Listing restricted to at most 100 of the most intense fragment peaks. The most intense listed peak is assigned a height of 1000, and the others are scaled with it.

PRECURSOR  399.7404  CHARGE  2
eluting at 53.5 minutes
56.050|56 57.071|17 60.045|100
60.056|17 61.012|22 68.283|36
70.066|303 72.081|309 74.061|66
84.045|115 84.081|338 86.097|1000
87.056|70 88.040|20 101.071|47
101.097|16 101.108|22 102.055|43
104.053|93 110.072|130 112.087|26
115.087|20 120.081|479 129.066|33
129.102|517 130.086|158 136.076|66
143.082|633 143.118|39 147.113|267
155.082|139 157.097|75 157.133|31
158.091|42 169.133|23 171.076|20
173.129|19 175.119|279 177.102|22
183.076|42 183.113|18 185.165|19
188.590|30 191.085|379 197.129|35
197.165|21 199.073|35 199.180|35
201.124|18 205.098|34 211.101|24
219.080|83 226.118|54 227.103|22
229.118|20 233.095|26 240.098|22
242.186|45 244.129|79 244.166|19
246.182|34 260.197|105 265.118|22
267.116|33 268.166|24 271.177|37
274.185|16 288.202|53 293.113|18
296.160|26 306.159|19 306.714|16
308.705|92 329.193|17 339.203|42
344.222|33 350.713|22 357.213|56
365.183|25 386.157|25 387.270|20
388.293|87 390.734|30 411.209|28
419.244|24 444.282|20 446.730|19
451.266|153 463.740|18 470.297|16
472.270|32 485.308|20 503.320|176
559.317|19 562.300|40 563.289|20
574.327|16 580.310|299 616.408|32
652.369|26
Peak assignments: [(84.05, "a1"), (84.08, "immonium K-NH3"), (86.10, "immonium L/I"), (88.04, "immonium D"), (101.07, "immonium Q"), (101.11, "immonium K"), (129.10, "y1-H2O"), (130.09, "y1-NH3"), (147.11, "y1"), (155.08, "a2"), (183.08, "b2"), (242.19, "y2-H2O"), (260.20, "y2"), (268.17, "a3"), (296.16, "b3"), (308.71, "y5^2"), (344.22, "y6^2"), (357.21, "internal LDK"), (388.29, "y3"), (390.73, "parent-H2O^2"), (470.30, "internal LDKL"), (485.31, "y4-H2O"), (503.32, "y4"), (616.41, "y5"), (652.37, "b6")]
Candidates, best first:
  (pyro)-QALDKLK - 99%
Share of listed intensity explained: 40%
Residues whose order the peaks leave open: none

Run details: The study's record names Homo sapiens and Mus musculus. For digestion, trypsin was used. Instrument: Q Exactive.